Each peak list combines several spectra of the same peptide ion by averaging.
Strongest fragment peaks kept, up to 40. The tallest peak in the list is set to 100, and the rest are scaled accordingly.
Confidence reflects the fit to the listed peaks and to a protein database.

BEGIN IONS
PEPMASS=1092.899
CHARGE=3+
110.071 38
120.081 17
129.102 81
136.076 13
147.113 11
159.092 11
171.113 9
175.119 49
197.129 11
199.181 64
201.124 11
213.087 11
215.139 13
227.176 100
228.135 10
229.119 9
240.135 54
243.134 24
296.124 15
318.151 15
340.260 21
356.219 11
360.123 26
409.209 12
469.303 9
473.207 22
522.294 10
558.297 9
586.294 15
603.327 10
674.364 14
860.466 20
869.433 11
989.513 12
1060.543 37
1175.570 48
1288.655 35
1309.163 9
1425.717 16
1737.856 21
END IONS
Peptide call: LLLEKPDM(ox)LLLDEPTNHLDAESVAWLER
Confidence: 0.90
Alternatives: none
Modified residues: oxidation on M8 | Elemental formula: C146H234N36O47S | Calculated monoisotopic mass: 3275.6748 Da | Explained intensity: 71% | Protein match: Energy-dependent translational throttle protein EttA (ettA, P0A9W3) | Taxon: Escherichia coli | Order not fixed by the main ion series: K5-E13, P14-N16, S22-V23, W25-E27
Peak labels: 175.119 = y1, 603.327 = y4, 674.364 = y5, 860.466 = y7, 989.513 = y8, 1060.543 = y9, 1175.570 = y10, 1288.655 = y11, 1425.717 = y12, 1737.856 = y15, 869.433 = y15(2+), 227.176 = b2, 340.260 = b3, 469.303 = b4, 586.294 = y4-17, 199.181 = a2, 171.113 = internal VA, 201.124 = internal LD-28, 213.087 = internal PD, 215.139 = internal LE-28, 229.119 = internal LD, 243.134 = internal LE, 356.219 = internal LLE, 360.123 = internal PDM(ox), 473.207 = internal PDM(ox)L, 110.071 = H immonium, 159.092 = W immonium

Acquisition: Source organism: Escherichia coli. Fragmentation | HCD.